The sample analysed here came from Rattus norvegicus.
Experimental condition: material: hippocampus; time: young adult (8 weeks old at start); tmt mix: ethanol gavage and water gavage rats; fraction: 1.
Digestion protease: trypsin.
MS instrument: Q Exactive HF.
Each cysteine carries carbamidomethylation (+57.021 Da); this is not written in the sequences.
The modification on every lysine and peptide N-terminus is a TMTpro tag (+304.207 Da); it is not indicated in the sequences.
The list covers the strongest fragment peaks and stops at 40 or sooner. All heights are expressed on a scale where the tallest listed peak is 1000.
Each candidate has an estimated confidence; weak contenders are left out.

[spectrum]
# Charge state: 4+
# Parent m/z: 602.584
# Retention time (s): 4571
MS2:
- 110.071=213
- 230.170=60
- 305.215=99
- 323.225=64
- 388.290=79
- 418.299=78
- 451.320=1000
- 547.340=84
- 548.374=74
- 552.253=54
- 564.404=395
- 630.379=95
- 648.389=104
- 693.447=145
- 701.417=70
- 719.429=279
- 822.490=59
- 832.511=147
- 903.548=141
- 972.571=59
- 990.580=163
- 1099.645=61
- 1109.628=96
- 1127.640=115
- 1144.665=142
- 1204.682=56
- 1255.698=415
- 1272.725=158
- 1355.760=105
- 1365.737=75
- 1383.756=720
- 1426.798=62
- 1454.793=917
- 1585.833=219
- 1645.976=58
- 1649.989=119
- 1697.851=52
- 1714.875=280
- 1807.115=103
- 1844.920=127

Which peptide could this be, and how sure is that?
LETAIASHQQAMEELK (firm)

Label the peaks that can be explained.
451.320 y1; 1454.793 b11; 1383.756 b10; 1255.698 b9; 564.404 y2; 1714.875 b13; 719.429 b4; 1585.833 b12; 110.071 H immonium; 990.580 b7; 832.511 b5; 693.447 y3; 903.548 b6; 1127.640 b8; 1355.760 a10; 648.389 b3; 305.215 cleaved tag; 1109.628 b8-H2O; 630.379 b3-H2O; 547.340 b2; 418.299 b1; 1365.737 b10-H2O; 701.417 b4-H2O; 1426.798 a11; 1099.645 a8; 972.571 b7-H2O; 822.490 y4; 1697.851 b13-NH3

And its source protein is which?
CAP-Gly domain-containing linker protein 1 (Clip1, Q9JK25), residues 615 to 630 (other genes whose proteins hold it: 1).

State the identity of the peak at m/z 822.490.
m/z 822.490 is labelled y4, which refers to the last 4 residues (EELK), charge 1+.

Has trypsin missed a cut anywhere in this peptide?
The peptide contains none.

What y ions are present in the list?
y1, y2, y3 and y4.